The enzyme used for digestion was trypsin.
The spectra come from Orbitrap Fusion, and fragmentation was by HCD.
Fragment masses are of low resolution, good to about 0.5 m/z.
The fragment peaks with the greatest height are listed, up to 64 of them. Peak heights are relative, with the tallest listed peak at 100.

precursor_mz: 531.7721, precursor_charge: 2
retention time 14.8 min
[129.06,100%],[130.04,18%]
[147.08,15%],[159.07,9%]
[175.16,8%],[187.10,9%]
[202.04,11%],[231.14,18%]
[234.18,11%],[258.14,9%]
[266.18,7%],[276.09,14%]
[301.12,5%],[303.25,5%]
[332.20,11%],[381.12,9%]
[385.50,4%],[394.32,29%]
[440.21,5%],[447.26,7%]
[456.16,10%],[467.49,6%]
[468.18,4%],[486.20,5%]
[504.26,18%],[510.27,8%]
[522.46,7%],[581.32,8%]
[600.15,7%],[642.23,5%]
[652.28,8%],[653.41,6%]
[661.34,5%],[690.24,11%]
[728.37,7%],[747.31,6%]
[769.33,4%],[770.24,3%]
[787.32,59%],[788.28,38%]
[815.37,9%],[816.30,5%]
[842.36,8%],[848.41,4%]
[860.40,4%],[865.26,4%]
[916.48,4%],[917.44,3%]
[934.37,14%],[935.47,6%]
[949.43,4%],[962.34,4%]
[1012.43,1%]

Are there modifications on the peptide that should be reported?
No, none to report.

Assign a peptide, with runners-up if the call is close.
KFPWGDGQK (prob. 0.99)

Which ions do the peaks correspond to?
- y1, 147.08
- y3, 332.20
- y4, 447.26
- y5, 504.26
- y6, 690.24
- y7, 787.32
- y7++, 394.32
- y8, 934.37
- b2, 276.09
- y1-H2O, 129.06
- y5-H2O, 486.20
- y7-H2O, 769.33
- b2-H2O or y2-NH3, 258.14
- imm. W, 159.07
- y8 13C, 935.47